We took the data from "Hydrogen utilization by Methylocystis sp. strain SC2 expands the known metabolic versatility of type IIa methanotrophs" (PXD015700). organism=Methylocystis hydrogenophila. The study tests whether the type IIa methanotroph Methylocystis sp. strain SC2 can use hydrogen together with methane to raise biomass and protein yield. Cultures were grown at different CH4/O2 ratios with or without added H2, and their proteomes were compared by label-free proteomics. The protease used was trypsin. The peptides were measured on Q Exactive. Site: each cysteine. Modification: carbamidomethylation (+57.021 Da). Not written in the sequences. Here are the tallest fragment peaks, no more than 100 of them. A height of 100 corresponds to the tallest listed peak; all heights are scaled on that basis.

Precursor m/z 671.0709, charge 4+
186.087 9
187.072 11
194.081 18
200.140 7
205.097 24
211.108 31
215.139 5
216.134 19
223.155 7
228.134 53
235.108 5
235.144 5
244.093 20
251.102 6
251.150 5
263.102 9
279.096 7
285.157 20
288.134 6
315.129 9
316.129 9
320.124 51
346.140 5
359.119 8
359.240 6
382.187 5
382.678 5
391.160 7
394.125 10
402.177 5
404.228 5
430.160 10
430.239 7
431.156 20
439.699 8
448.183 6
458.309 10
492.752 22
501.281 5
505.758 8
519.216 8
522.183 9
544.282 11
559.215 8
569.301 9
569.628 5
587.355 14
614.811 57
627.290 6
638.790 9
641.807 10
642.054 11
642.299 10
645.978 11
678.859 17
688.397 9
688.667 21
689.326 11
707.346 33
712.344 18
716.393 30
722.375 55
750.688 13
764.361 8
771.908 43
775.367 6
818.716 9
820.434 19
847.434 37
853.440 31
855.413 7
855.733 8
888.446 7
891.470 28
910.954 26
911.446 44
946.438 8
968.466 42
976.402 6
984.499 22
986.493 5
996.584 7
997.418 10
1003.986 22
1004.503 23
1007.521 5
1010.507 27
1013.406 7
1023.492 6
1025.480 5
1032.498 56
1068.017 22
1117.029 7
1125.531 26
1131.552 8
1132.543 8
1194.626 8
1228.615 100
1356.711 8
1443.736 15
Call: VQGFDAGADDYVAKP(ox)FHMEEVLAR
Reliability: high, 95%
Mods: oxidation on P15 | Chemical formula: C119H177N31O38S | Monoisotopic mass: 2680.2592 Da | Error: -1.7 ppm | Explained intensity: 55% | Backbone bonds with an ion: 18 of 23 | Residues whose order the peaks leave open: V1-Q2, A13-P15, L22-R24
Peaks accounted for:
  186.087 internal QG
  187.072 internal DA
  200.140 a2
  205.097 internal GF
  211.108 b2-17
  228.134 b2
  235.108 internal FD-28
  244.093 internal DAG
  251.102 internal DY-28
  263.102 internal FD
  279.096 internal DY
  285.157 b3
  315.129 internal DAGA
  320.124 internal GFD
  359.119 internal GADD
  359.240 y3
  391.160 internal GFDA
  394.125 internal DDY
  448.183 internal QGFD
  458.309 y4
  492.752 y8(2+)
  569.301 y14(3+)
  587.355 y5
  645.978 y16(3+)
  688.667 y18(3+)
  712.344 y19(3+)
  716.393 y6
  722.375 y12(2+)
  750.688 y20(3+)
  771.908 y13(2+)
  818.716 y22(3+)
  847.434 y7
  853.440 y14(2+)
  910.954 y15(2+)
  968.466 y16(2+)
  976.402 b10
  984.499 y8
  1003.986 y17(2+)
  1023.492 y18-18(2+)
  1032.498 y18(2+)
  1068.017 y19(2+)
  1125.531 y20(2+)
  1131.552 y9
  1443.736 y12